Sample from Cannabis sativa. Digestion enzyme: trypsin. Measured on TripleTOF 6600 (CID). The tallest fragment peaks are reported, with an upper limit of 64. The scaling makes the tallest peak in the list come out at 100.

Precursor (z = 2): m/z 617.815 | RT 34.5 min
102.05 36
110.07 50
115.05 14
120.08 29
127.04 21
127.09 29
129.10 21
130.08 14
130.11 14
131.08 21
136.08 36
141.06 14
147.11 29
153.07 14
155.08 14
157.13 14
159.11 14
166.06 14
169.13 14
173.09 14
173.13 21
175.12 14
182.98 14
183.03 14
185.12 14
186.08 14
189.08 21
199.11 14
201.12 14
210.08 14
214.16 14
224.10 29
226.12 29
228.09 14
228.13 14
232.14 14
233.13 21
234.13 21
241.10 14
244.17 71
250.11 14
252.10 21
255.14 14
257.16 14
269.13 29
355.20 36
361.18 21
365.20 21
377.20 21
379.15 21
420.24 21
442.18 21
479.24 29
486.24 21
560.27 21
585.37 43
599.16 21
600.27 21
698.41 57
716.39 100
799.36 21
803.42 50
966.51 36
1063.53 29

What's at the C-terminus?
Lysine, written K.

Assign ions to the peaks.
716.39  y6
244.17  y2
803.42  y7
585.37  y5
102.05  imm(E)
136.08  imm(Y)
355.20  y3-H2O
966.51  y8
147.11  y1
269.13  b3
1063.53  y9
129.10  y1-H2O
252.10  b3-NH3

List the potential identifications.
* NGPYSMVLEPK	confident, 99%

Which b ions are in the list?
b3.